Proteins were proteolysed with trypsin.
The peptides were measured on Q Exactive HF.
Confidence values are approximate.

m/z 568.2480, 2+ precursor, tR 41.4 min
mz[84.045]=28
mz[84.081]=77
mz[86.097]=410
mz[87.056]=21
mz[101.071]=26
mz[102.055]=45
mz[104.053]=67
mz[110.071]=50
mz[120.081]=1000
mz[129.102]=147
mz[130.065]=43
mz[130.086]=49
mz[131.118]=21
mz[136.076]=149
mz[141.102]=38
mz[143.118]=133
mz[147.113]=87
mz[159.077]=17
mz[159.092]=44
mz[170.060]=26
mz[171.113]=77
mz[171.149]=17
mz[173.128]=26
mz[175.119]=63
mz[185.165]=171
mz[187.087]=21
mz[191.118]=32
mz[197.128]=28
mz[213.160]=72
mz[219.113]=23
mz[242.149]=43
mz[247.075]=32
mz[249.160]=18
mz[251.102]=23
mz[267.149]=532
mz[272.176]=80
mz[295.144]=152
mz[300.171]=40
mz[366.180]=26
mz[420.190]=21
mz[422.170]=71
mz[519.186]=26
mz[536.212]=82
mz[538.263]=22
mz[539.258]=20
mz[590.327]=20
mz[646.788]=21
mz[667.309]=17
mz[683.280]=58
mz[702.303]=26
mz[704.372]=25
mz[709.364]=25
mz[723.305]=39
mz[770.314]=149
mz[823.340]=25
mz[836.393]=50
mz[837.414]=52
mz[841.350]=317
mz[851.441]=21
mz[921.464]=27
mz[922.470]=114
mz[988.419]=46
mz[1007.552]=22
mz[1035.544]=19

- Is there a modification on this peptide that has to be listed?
  Reportable modification: yes; carbamidomethylation on C7.

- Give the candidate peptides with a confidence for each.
  FFASFNC(cam)DK - firm

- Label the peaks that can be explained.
  y1 +K (147.11), y3 +C(cam)D (422.17), y4 +N (536.21), y5 +F (683.28), y6 +S (770.31), y7 +A (841.35), y8 +F (988.42), b2 +FF (295.14), b3 +A (366.18), y1-H2O (129.10), y1-NH3 (130.09), y4-NH3 (519.19), y7-H2O (823.34), a2 (267.15), AS internal (159.08), FA-CO internal (191.12), FA internal (219.11), ASFN internal (420.19), Imm-K-NH3 (84.08), Imm-N (87.06), Imm-F (120.08)

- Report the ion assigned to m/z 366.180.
  The ion observed at m/z 366.180 is b3. It represents the first 3 residues (FFA), charge 1+.

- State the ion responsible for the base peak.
  m/z 120.081 corresponds to Imm-F, i.e. the immonium ion of phenylalanine.

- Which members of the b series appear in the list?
  b2 and b3.